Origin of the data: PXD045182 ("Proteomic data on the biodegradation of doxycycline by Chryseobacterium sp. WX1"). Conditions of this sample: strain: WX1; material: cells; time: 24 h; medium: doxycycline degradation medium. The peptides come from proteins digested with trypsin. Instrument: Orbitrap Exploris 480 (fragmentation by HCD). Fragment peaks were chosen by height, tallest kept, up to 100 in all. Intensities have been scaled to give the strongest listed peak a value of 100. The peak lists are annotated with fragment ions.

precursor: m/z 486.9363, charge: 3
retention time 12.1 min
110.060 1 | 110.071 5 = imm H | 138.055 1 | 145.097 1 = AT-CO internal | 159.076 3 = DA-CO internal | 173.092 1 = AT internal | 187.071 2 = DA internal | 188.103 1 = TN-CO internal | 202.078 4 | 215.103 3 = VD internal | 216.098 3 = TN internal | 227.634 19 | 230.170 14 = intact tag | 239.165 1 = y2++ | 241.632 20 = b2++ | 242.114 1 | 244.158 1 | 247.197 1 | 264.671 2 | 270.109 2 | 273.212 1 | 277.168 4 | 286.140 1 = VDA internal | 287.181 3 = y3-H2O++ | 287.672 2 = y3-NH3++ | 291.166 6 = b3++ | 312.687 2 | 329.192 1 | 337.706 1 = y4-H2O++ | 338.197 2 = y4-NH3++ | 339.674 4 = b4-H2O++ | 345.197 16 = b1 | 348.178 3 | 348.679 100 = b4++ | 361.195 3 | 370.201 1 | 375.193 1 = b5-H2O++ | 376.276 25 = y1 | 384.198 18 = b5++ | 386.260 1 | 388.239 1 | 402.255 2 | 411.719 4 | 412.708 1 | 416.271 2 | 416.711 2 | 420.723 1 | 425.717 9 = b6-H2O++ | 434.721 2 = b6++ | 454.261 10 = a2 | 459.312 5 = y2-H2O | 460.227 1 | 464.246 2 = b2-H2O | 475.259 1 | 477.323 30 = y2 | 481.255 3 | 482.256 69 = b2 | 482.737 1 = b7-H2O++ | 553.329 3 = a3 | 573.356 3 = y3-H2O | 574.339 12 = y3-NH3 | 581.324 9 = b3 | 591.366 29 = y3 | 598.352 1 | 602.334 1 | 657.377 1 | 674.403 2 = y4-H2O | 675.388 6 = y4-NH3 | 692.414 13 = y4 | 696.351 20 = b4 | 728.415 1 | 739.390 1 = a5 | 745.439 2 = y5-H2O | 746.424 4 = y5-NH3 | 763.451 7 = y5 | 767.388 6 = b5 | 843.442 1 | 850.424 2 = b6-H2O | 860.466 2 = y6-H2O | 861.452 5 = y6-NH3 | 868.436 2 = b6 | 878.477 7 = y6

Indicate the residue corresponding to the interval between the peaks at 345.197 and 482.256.
gap=137.059; residue=histidine (H); residue mass=137.059

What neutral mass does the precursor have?
That works out to 1457.787 Da: (m/z − 1.00728) × 3.

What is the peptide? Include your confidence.
(tmt)-DHVDATNTK(tmt)
Certainty: firm
Not ruled out: -

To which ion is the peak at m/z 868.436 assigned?
m/z 868.436: b6, the first 6 residues (DHVDAT), charge 1+.